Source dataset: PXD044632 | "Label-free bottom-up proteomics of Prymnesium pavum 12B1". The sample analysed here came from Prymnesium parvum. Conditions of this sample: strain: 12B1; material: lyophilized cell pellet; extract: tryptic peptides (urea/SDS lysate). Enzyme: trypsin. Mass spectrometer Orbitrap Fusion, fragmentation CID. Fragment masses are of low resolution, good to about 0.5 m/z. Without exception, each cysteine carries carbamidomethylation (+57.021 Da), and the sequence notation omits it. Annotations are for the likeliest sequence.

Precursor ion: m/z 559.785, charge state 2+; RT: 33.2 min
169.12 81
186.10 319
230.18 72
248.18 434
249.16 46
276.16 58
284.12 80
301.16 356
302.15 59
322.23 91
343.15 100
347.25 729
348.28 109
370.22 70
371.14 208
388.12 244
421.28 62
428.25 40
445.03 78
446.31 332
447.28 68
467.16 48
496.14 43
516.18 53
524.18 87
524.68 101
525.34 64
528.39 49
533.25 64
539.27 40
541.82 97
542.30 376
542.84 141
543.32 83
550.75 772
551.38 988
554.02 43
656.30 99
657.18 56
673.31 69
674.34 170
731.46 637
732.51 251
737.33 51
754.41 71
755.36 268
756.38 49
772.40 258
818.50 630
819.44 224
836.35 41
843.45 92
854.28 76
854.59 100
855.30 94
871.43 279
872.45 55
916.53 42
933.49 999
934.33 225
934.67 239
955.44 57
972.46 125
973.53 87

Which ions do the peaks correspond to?
248.18: y2 +TK
347.25: y3 +V
446.31: y4 +V
674.34: y6 +DL
731.46: y7 +G
818.50: y8 +S
933.49: y9 +D
186.10: b2 +AN
301.16: b3 +D
388.12: b4 +S
673.31: b7 +GDL
772.40: b8 +V
871.43: b9 +V
972.46: b10 +T
230.18: y2-H2O
916.53: y9-NH3
169.12: b2-NH3
284.12: b3-NH3
370.22: b4-H2O
371.14: b4-NH3
656.30: b7-NH3
754.41: b8-H2O
755.36: b8-NH3
955.44: b10-NH3
843.45: a9
550.75: precursor-H2O(2+)
447.28: y4 isotope
657.18: b7-NH3 isotope
732.51: y7 isotope
756.38: b8-NH3 isotope
819.44: y8 isotope
872.45: b9 isotope
934.33: y9 isotope
973.53: b10 isotope

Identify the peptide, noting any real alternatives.
ANDSGDLVVTK
Probability: 0.99
Other possibilities: none

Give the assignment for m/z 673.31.
m/z 673.31, ion b7, the first 7 residues (ANDSGDL), charge 1+.